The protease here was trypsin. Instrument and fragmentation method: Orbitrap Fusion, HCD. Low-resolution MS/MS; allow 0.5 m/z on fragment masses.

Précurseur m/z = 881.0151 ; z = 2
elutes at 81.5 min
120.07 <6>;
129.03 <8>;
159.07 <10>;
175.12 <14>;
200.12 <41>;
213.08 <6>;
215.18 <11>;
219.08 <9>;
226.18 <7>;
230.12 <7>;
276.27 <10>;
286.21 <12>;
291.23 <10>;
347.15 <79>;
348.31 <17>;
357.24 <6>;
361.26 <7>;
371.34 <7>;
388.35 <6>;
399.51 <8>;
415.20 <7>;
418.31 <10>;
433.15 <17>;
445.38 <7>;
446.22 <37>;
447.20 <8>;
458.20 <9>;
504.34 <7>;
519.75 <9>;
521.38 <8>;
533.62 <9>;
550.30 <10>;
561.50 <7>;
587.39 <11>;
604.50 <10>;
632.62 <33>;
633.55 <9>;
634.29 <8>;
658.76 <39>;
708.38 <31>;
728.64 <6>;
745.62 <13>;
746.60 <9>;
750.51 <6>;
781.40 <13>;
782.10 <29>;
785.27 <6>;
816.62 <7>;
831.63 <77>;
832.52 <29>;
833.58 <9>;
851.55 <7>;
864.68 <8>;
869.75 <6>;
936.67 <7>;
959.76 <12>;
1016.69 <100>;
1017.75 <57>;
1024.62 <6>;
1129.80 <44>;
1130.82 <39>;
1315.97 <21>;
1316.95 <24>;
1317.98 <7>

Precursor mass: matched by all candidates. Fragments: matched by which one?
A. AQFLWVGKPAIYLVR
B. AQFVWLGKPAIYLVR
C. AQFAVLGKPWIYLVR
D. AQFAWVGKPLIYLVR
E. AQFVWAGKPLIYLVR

The answer is B.

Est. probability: 99%
Annotated peaks:
* 120.07 = immonium F
* 159.07 = immonium W
* 175.12 = y1
* 200.12 = b2
* 347.15 = b3
* 418.31 = a4
* 446.22 = b4
* 447.20 = b4 isotope
* 550.30 = y4
* 604.50 = a5
* 632.62 = b5
* 633.55 = b5 isotope
* 658.76 = y11(2+)
* 708.38 = y12(2+)
* 728.64 = b6-NH3
* 745.62 = b6
* 781.40 = y13(2+)
* 831.63 = y7
* 832.52 = y7 isotope
* 959.76 = y8
* 1016.69 = y9
* 1017.75 = y9 isotope
* 1129.80 = y10
* 1130.82 = y10 isotope
* 1315.97 = y11